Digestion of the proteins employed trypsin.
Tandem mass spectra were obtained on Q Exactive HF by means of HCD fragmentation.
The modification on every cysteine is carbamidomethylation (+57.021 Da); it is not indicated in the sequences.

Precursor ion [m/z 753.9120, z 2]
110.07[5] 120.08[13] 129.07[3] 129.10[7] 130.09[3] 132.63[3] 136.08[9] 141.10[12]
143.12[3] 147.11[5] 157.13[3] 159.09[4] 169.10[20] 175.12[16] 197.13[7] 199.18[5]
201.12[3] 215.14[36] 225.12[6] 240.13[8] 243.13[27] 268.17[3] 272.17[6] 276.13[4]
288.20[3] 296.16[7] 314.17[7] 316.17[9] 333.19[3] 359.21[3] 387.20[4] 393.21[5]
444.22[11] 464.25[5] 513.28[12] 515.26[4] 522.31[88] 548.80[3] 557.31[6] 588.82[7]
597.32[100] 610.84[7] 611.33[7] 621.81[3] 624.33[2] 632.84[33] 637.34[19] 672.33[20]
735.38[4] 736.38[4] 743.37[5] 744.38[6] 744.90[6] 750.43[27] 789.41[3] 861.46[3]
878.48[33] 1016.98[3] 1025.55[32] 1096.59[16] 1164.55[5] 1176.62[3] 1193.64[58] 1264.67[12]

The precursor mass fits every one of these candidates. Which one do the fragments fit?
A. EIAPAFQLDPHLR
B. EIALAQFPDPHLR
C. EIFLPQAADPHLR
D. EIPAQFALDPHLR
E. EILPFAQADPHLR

Candidate A. Count of matched b and y ions: 16 for A, 10 for B, 7 for C, 10 for D and 7 for E.

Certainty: 90%
Explained peaks:
y10^2: 597.32
y4: 522.31
y10: 1193.64
a2: 215.14
y11^2: 632.84
y7: 878.48
y8: 1025.55
b2: 243.13
y6: 750.43
PAFQLD internal: 672.33
AP internal: 169.10
y5: 637.34
y9: 1096.59
y1: 175.12
F immonium: 120.08
y11: 1264.67
y8^2: 513.28
AP-CO internal: 141.10
PAFQ internal: 444.22
PAF internal: 316.17
APA internal: 240.13
b3-H2O: 296.16
y10-NH3^2: 588.82
b3: 314.17
PAFQL internal: 557.31
b2-H2O: 225.12
parent-H2O^2: 744.90
H immonium: 110.07
b4-H2O: 393.21
b5-H2O: 464.25
FQ internal: 276.13
APAF internal: 387.20
y7-NH3: 861.46
y9^2: 548.80
y2: 288.20
y10-NH3: 1176.62
y11-NH3^2: 624.33